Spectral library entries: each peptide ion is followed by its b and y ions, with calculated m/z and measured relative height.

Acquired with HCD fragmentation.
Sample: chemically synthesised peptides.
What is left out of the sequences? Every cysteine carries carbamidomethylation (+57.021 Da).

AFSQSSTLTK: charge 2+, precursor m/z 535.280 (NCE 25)
147.113, 350 (y(1))
219.113, 3433 (b(2))
248.160, 499 (y(2))
306.145, 654 (b(3))
361.245, 205 (y(3))
382.711, 192 (y(7)^2+)
426.227, 1760 (y(8)^2+)
434.203, 127 (b(4))
462.292, 215 (y(4))
499.761, 1122 (y(9)^2+)
521.235, 122 (b(5))
549.324, 822 (y(5))
636.356, 3137 (y(6))
764.415, 1550 (y(7))
822.399, 18 (b(8))
851.447, 10000 (y(8))
923.447, 47 (b(9))
998.515, 142 (y(9))

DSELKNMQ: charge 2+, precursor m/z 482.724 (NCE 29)
147.076, 10000 (y(1))
203.066, 1974 (b(2))
278.117, 681 (y(2))
332.109, 1078 (b(3))
392.160, 331 (y(3))
445.193, 480 (b(4))
520.255, 2703 (y(4))
633.339, 3418 (y(5))
687.331, 1100 (b(6))
762.381, 1824 (y(6))
818.371, 1473 (b(7))

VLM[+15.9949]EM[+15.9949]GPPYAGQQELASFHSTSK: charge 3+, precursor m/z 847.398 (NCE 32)
147.113, 2091 (y(1))
213.160, 4270 (b(2))
234.145, 1984 (y(2))
335.193, 2233 (y(3))
360.195, 3511 (b(3))
422.225, 5259 (y(4))
432.714, 832 (y(8)^2+)
489.238, 2507 (b(4))
559.283, 4395 (y(5))
636.273, 1450 (b(5))
693.295, 3853 (b(6))
706.352, 3110 (y(6))
710.347, 1165 (y(13)^2+)
745.865, 1030 (y(14)^2+)
790.347, 1617 (b(7))
793.384, 6943 (y(7))
864.421, 9043 (y(8))
875.923, 1250 (y(16)^2+)
924.450, 10000 (y(17)^2+)
952.961, 2568 (y(18)^2+)
977.505, 7417 (y(9))
1026.478, 867 (y(19)^2+)
1050.464, 2166 (b(9))
1106.548, 5010 (y(10))
1121.501, 1466 (b(10))
1234.606, 2817 (y(11))
1419.686, 2998 (y(13))
1490.723, 2255 (y(14))
1750.839, 1238 (y(16))

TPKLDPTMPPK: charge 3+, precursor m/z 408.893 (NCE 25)
147.113, 1750 (y(1))
171.113, 1541 (y(3)^2+)
199.108, 475 (b(2))
236.633, 147 (y(4)^2+)
244.166, 2410 (y(2))
278.160, 942 (b(5)^2+)
326.687, 1042 (b(6)^2+)
335.683, 1465 (y(6)^2+)
341.218, 10000 (y(3))
377.211, 801 (b(7)^2+)
472.259, 2930 (y(4))
539.784, 134 (b(10)^2+)
555.314, 3372 (b(5))
562.313, 953 (y(10)^2+)
573.307, 978 (y(5))
652.366, 1333 (b(6))
670.359, 883 (y(6))
753.414, 2520 (b(7))
884.455, 196 (b(8))
898.470, 172 (y(8))

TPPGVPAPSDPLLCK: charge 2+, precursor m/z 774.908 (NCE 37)
147.113, 796 (y(1))
199.108, 3440 (b(2))
296.160, 532 (b(3))
307.143, 3484 (y(2))
353.182, 2401 (b(4))
420.228, 2048 (y(3))
452.250, 2156 (b(5))
465.242, 629 (y(8)^2+)
533.312, 303 (y(4))
549.287, 113 (y(10)^2+)
620.340, 197 (b(7))
630.364, 10000 (y(5))
724.384, 627 (y(14)^2+)
745.391, 485 (y(6))
832.423, 339 (y(7))
919.452, 232 (b(10))
929.476, 3413 (y(8))
1000.513, 689 (y(9))
1097.566, 4749 (y(10))
1129.589, 116 (b(12))
1196.634, 174 (y(11))
1253.656, 218 (y(12))
1350.709, 1071 (y(13))

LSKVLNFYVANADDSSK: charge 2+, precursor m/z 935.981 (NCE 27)
147.113, 594 (y(1))
201.123, 196 (b(2))
321.177, 2771 (y(3))
329.218, 3127 (b(3))
428.287, 8267 (b(4))
436.204, 2300 (y(4))
541.371, 5366 (b(5))
551.231, 1439 (y(5))
622.268, 1975 (y(6))
655.414, 2185 (b(6))
736.311, 3665 (y(7))
802.482, 3264 (b(7))
807.348, 7803 (y(8))
835.923, 5200 (y(15)^2+)
879.439, 2318 (y(16)^2+)
906.416, 6240 (y(9))
965.545, 1664 (b(8))
1064.614, 2708 (b(9))
1069.480, 10000 (y(10))
1135.651, 1149 (b(10))
1216.548, 5625 (y(11))
1249.694, 958 (b(11))
1320.731, 593 (b(12))
1330.591, 9282 (y(12))
1435.758, 571 (b(13))
1443.675, 7656 (y(13))
1542.743, 2717 (y(14))
1550.785, 637 (b(14))

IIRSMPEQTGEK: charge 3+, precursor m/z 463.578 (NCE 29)
147.113, 2111 (y(1))
217.616, 198 (y(4)^2+)
227.175, 312 (b(2))
235.658, 358 (b(4)^2+)
276.155, 356 (y(2))
301.178, 491 (b(5)^2+)
333.177, 1390 (y(3))
349.705, 674 (b(6)^2+)
383.277, 537 (b(3))
394.693, 4104 (y(7)^2+)
434.225, 3540 (y(4))
470.309, 1874 (b(4))
562.283, 2981 (y(5))
581.780, 2678 (y(10)^2+)
601.349, 10000 (b(5))
621.811, 139 (b(11)^2+)
638.322, 5073 (y(11)^2+)
691.326, 2598 (y(6))
788.378, 5156 (y(7))
955.503, 231 (b(8))

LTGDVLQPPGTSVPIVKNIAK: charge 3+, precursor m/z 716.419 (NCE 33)
147.113, 476 (y(1))
215.139, 919 (b(2))
218.150, 444 (y(2))
331.234, 148 (y(3))
387.187, 1032 (b(4))
441.792, 1348 (y(8)^2+)
445.277, 661 (y(4))
486.256, 977 (b(5))
573.372, 602 (y(5))
599.340, 424 (b(6))
662.403, 909 (y(13)^2+)
672.440, 731 (y(6))
710.930, 10000 (y(14)^2+)
727.398, 769 (b(7))
785.524, 168 (y(7))
882.577, 3975 (y(8))
981.646, 146 (y(9))
1068.678, 342 (y(10))
1226.747, 347 (y(12))
1323.799, 862 (y(13))
1420.852, 887 (y(14))

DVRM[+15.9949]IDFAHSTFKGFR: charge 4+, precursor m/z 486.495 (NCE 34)
161.597, 117 (y(2)^2+)
175.119, 3931 (y(1))
186.106, 327 (b(3)^2+)
190.108, 247 (y(3)^2+)
215.103, 1172 (b(2))
254.156, 786 (y(4)^2+)
259.623, 1312 (b(4)^2+)
316.165, 302 (b(5)^2+)
322.187, 959 (y(2))
327.175, 2290 (y(8)^3+)
327.690, 542 (y(5)^2+)
350.854, 886 (y(9)^3+)
371.204, 1615 (b(3))
373.679, 1142 (b(6)^2+)
378.214, 329 (y(6)^2+)
379.209, 10000 (y(3))
399.877, 1853 (y(10)^3+)
421.730, 1710 (y(7)^2+)
438.219, 431 (y(11)^3+)
447.213, 103 (b(7)^2+)
490.259, 6655 (y(8)^2+)
507.304, 1793 (y(4))
518.239, 1864 (b(4))
522.257, 140 (b(13)^3+)
525.778, 3164 (y(9)^2+)
551.261, 565 (b(9)^2+)
576.959, 836 (y(14)^3+)
594.777, 323 (b(10)^2+)
599.312, 2644 (y(10)^2+)
609.982, 135 (y(15)^3+)
631.323, 785 (b(5))
645.301, 226 (b(11)^2+)
654.372, 684 (y(5))
656.825, 1643 (y(11)^2+)
746.350, 1360 (b(6))
755.420, 1121 (y(6))
842.452, 2330 (y(7))
893.419, 275 (b(7))
964.456, 477 (b(8))
979.511, 191 (y(8))

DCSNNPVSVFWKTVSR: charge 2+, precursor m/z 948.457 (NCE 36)
175.119, 2656 (y(1))
262.151, 1348 (y(2))
276.065, 3857 (b(2))
361.219, 690 (y(3))
363.097, 632 (b(3))
462.267, 3347 (y(4))
590.362, 1752 (y(5))
591.183, 735 (b(5))
653.369, 547 (y(11)^2+)
776.441, 2729 (y(6))
923.510, 5269 (y(7))
1022.578, 3096 (y(8))
1109.610, 7212 (y(9))
1208.679, 1992 (y(10))
1305.731, 10000 (y(11))
1419.774, 603 (y(12))

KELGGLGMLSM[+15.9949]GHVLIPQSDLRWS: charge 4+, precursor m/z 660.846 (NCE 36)
106.050, 1334 (y(1))
243.140, 429 (b(5)^2+)
258.145, 571 (b(2))
292.129, 670 (y(2))
371.229, 760 (b(3))
382.190, 191 (y(6)^2+)
443.221, 166 (b(13)^3+)
446.220, 220 (y(7)^2+)
448.230, 1342 (y(3))
450.255, 223 (b(9)^2+)
485.272, 818 (b(5))
494.746, 8071 (y(8)^2+)
503.272, 157 (y(13)^3+)
561.314, 9077 (y(4))
598.356, 1222 (b(6))
655.377, 2151 (b(7))
664.328, 6528 (b(13)^2+)
676.341, 3142 (y(5))
713.863, 7822 (b(14)^2+)
719.371, 206 (y(19)^3+)
754.404, 876 (y(13)^2+)
763.373, 10000 (y(6))
770.405, 9121 (b(15)^2+)
786.418, 2317 (b(8))
826.947, 3599 (b(16)^2+)
891.432, 2715 (y(7))
899.502, 429 (b(9))
988.485, 2925 (y(8))
1101.569, 293 (y(9))